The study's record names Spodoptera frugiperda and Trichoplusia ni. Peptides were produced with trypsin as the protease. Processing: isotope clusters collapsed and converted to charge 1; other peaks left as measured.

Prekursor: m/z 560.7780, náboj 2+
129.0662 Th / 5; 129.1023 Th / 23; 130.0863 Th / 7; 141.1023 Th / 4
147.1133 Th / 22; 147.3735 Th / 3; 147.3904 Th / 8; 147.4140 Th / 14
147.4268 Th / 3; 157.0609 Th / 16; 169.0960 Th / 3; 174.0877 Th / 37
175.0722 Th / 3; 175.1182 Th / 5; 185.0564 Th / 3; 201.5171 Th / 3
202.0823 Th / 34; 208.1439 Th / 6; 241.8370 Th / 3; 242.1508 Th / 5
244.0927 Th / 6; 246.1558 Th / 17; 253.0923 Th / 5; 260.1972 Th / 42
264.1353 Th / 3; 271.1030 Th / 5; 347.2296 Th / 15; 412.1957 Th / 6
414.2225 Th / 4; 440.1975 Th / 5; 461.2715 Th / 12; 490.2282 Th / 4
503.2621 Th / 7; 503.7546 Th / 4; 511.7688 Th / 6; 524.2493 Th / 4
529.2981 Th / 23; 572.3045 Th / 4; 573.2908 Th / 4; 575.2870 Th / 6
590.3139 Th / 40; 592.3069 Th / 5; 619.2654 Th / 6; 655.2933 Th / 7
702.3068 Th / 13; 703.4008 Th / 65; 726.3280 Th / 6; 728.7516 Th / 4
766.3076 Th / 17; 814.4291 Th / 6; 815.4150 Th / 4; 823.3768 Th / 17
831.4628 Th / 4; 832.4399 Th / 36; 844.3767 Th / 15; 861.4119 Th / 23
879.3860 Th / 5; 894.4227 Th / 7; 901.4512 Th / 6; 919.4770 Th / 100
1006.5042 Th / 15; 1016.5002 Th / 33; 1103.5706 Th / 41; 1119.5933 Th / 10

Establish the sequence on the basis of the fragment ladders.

Precursor: m/z 560.7780; charge: 2+; neutral mass: 1119.541 Da.

y series, read from the C-terminus, starting from water plus a proton (19.018):
y1 147.1133: +128.0955 = K
y2 260.1972: +113.0839 = L/I
y3 347.2296: +87.0324 = S
y4 461.2715: +114.0419 = N
y5 590.3139: +129.0424 = E
y6 703.4008: +113.0869 = L/I
y7 832.4399: +129.0391 = E
y8 919.4770: +87.0371 = S
y9 1006.5042: +87.0272 = S
Going from the last y ion to the whole peptide (MH+): 114.04 = N

It matches NSSELENSLK, which is 1119.541 Da by calculation. The mass differences alone cannot distinguish L from I.

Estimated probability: 0.99
Peak labels: 919.4770 y8 | 703.4008 y6 | 260.1972 y2 | 590.3139 y5 | 174.0877 a2 | 832.4399 y7 | 202.0823 b2 | 129.1023 y1-H2O | 147.1133 y1 | 157.0609 internal SS-H2O | 1006.5042 y9 | 347.2296 y3 | 461.2715 y4 | 130.0863 y1-NH3 | 814.4291 y7-H2O | 244.0927 internal EN | 271.1030 b3-H2O | 573.2908 y5-NH3 | 815.4150 y7-NH3 | 572.3045 y5-H2O | 503.7546 y9++ | 175.0722 internal SS | 185.0564 b2-NH3